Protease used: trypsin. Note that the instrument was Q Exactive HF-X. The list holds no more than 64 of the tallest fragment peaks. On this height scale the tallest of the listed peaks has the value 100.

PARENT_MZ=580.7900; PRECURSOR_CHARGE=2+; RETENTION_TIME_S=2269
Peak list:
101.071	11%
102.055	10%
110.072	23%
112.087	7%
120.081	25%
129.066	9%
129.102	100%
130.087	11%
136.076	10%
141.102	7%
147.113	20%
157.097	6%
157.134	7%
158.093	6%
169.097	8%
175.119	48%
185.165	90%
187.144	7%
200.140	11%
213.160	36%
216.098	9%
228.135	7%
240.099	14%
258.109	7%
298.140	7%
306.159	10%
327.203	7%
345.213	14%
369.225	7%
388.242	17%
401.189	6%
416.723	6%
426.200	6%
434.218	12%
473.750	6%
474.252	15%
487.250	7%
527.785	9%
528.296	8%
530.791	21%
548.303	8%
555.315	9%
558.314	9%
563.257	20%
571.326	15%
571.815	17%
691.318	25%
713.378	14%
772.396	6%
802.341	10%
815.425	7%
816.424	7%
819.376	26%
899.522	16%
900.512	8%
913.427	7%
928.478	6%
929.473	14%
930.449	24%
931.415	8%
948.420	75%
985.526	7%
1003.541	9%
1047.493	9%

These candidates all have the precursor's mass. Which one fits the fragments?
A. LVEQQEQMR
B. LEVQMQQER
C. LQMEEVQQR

Select A (LVEQQEQMR).

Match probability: 0.99
Peak assignments: y1 (175.119); y2 (306.159); y3 (434.218); y4 (563.257); y5 (691.318); y6 (819.376); y7 (948.420); y8 (1047.493); b2 (213.160); y1-NH3 (158.093); y6-H2O^2 (401.189); a2 (185.165); Imm-Q (101.071); Imm-E (102.055); Imm-R-NH3 (112.087)